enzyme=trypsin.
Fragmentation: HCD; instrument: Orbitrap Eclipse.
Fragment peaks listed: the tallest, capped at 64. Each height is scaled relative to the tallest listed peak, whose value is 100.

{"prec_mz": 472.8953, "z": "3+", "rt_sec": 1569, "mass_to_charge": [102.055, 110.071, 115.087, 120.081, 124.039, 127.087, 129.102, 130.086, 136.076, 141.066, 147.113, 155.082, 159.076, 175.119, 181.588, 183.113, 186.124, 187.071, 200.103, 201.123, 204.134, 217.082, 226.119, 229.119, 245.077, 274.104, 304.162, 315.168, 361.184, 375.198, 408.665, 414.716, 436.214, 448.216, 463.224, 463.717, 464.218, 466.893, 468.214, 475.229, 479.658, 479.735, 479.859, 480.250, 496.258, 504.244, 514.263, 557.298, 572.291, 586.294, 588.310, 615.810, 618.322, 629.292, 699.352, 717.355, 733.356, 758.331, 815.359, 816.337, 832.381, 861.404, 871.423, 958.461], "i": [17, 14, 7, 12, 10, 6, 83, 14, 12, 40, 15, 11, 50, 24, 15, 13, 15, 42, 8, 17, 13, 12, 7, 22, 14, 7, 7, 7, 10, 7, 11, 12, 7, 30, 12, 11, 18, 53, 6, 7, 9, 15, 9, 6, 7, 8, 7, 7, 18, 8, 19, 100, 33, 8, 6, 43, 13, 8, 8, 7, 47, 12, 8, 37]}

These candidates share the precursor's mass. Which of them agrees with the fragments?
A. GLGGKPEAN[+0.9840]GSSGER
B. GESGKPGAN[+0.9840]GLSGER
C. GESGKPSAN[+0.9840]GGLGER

Candidate B. Matched b and y ions stand at 4 for A, 13 for B and 11 for C.

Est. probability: 99%
Identified fragments:
175.12: y1
304.16: y2
361.18: y3
448.22: y4
618.32: y6
733.36: y7
861.40: y9
958.46: y10
479.74: y10++
572.29: y12++
615.81: y13++
187.07: b2
274.10: b3
159.08: a2
466.89: parent-H2O+++
226.12: PGA internal
315.17: GLSG internal
102.06: imm. E